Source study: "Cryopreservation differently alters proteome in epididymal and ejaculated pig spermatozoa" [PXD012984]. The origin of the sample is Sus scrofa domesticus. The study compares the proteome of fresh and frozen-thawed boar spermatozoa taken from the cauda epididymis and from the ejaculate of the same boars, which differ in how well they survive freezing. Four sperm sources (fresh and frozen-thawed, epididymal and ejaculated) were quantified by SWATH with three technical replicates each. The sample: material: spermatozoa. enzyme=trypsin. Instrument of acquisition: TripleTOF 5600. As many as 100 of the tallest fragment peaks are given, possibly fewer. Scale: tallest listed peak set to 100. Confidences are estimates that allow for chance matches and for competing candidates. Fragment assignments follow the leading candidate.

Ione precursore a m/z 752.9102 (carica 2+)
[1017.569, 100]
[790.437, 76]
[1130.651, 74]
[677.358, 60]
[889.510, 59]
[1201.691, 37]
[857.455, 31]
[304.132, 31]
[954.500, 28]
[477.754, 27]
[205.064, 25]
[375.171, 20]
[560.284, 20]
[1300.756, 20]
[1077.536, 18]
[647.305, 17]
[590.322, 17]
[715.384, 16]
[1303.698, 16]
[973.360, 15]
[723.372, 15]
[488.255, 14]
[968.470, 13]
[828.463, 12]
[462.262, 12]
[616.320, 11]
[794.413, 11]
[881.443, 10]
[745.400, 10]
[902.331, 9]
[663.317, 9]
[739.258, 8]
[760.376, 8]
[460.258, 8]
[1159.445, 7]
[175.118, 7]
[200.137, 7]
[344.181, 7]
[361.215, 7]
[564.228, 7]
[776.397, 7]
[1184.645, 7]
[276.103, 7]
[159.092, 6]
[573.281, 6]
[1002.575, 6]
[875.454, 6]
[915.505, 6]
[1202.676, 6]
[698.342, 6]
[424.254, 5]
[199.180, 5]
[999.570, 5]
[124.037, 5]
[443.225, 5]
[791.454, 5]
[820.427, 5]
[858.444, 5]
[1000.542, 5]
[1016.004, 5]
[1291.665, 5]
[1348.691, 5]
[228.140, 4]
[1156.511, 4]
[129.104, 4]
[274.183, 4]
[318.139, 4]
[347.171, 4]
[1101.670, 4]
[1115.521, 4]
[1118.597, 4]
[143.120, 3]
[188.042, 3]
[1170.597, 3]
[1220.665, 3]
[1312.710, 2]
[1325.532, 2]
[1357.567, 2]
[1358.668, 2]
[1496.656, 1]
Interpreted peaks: 175.12 is y1; 274.18 is y2; 361.22 is y3; 462.26 is y4; 590.32 is y5; 677.36 is y6; 790.44 is y7; 889.51 is y8; 1017.57 is y9; 1130.65 is y10; 1201.69 is y11; 1300.76 is y12; 205.06 is b2; 304.13 is b3; 375.17 is b4; 488.26 is b5; 616.32 is b6; 715.38 is b7; 828.46 is b8; 915.51 is b9; 999.57 is y9-H2O; 1000.54 is y9-NH3; 1184.65 is y11-NH3; 424.25 is b5-CH4SO; 698.34 is b7-NH3; 1312.71 is b13-H2O; 460.26 is a5
Candidate peptides: {"GM(+15.99)VALQVLSQTSVR": "very strong, 99%"}
Modifications: oxidation on M2; Chemical formula: C63H113N19O21S; Calculated monoisotopic mass: 1503.8079 Da; Intensity explained: 60%; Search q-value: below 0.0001; Protein match: Calcium-binding tyrosine phosphorylation-regulated protein (CABYR, A0A5G2R5J1); Protein's organism: Sus scrofa; Measured neutral mass: 1503.806 Da